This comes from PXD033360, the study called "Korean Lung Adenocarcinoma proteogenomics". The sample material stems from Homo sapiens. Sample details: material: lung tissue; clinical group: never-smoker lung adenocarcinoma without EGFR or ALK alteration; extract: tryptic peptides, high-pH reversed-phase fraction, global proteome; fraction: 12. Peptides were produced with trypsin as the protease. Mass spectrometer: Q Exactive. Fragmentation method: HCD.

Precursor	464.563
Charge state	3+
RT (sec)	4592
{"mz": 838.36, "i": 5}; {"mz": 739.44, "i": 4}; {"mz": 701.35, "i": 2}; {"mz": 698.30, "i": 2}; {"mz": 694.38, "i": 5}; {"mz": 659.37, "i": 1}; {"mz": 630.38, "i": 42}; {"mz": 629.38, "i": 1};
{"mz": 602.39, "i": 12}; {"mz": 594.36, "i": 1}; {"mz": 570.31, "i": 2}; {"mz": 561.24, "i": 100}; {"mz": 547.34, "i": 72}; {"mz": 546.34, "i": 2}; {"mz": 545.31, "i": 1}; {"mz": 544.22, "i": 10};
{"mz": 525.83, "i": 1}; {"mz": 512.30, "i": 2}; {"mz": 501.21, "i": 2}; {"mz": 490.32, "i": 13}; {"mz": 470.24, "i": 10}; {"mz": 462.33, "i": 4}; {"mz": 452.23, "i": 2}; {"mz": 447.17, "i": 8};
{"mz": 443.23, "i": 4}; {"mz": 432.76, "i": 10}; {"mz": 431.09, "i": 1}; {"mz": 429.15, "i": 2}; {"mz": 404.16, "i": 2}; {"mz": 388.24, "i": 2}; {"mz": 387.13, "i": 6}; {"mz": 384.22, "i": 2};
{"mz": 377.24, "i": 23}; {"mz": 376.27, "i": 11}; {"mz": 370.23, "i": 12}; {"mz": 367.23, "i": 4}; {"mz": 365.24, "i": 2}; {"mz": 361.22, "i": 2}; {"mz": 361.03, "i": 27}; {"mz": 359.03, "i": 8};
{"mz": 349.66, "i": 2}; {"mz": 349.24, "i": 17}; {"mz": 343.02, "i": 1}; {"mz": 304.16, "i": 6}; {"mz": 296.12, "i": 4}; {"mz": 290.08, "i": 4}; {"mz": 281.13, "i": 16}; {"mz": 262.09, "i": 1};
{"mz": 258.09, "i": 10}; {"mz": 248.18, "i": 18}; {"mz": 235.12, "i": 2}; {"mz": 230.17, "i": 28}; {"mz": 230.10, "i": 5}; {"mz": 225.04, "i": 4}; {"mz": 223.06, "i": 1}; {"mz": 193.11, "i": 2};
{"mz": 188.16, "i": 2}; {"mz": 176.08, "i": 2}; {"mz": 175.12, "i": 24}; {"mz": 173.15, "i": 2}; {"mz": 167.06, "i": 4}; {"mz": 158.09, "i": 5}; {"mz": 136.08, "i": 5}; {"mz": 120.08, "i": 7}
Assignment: (tmt)-FLGM(ox)HPC(cam)ER
Confidence in the match: confident
Formula: C57[13C]4H95N16[15N]O16S2
Matched intensity: 71%
Bond coverage: 7 of 8
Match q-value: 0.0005
Source protein: Coatomer subunit gamma-1 (COPG1, Q9Y678)
Protein positions: 807-815
Neutral mass: 1390.667 Da
What each peak is: {"y1+": 175.12, "y2+": 304.16, "y4+": 561.24, "y4++": 281.13, "y5+": 698.30, "y5++": 349.66, "b1+": 377.24, "b2+": 490.32, "b3+": 547.34, "b4+": 694.38, "y1-NH3+": 158.09, "y3-NH3+": 447.17, "y4-NH3+": 544.22, "y7-CH4SO+": 838.36, "b4-CH4SO+": 630.38, "a1+": 349.24, "a2+": 462.33, "precursor-CH4SO+++": 443.23, "int. PC(cam)-CO": 230.10, "int. HP": 235.12, "int. PC(cam)": 258.09, "int. C(cam)E-CO": 262.09, "int. C(cam)E": 290.08, "int. PC(cam)E": 387.13, "Imm-F": 120.08, "tag ion": 230.17}